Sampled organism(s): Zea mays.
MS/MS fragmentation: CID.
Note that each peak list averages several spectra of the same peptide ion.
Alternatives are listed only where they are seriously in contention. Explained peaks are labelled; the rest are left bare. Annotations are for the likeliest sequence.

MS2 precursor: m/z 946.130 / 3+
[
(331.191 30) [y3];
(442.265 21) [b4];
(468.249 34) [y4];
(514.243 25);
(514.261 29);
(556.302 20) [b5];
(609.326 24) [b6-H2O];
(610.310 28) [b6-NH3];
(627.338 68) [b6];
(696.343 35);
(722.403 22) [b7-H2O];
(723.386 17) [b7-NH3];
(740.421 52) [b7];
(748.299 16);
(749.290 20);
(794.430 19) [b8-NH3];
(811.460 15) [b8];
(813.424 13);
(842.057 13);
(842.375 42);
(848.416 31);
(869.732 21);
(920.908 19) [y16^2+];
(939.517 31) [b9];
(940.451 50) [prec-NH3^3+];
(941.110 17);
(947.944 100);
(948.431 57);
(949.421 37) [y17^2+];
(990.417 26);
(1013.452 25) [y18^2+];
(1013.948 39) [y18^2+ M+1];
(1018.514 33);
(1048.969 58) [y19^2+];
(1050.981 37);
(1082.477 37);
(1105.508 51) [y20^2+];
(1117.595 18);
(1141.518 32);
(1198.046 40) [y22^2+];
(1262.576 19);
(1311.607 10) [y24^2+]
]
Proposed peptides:
1. ITVQNAIAQGGFSC(cam)VYLAC(cam)DTVHPSK	fairly high, 90%
Molecular formula: C123H194N34O39S2; Calculated mass: 2835.3684 Da; Share of listed intensity explained: 53%; Backbone bonds with an ion: 10 of 25